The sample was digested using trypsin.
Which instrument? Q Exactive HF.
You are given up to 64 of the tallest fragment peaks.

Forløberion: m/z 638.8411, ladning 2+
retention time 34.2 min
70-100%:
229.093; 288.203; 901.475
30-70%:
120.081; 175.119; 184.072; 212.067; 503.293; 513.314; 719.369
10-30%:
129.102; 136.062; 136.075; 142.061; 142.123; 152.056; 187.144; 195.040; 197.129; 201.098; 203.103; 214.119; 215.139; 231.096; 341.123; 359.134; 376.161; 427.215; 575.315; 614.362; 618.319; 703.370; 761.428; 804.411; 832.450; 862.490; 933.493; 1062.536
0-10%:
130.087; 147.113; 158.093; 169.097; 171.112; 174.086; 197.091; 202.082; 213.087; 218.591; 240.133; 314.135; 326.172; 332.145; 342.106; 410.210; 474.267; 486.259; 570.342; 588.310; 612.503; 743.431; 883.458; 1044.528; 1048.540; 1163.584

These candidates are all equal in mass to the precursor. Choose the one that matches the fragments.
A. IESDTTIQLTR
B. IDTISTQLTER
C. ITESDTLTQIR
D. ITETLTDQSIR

Final answer: D, ITETLTDQSIR.

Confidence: 0.99
Fragment matches: y1-NH3 = 158.09 | y1 = 175.12 | a2 = 187.14 | b2-H2O = 197.13 | b2 = 215.14 | y2 = 288.20 | internal-TET-H2O = 314.14 | b3-H2O = 326.17 | internal-TET = 332.15 | b4-H2O = 427.22 | y4 = 503.29 | y5 = 618.32 | y6 = 719.37 | y7 = 832.45 | y8 = 933.49 | y9-H2O = 1044.53 | y9 = 1062.54 | y10 = 1163.58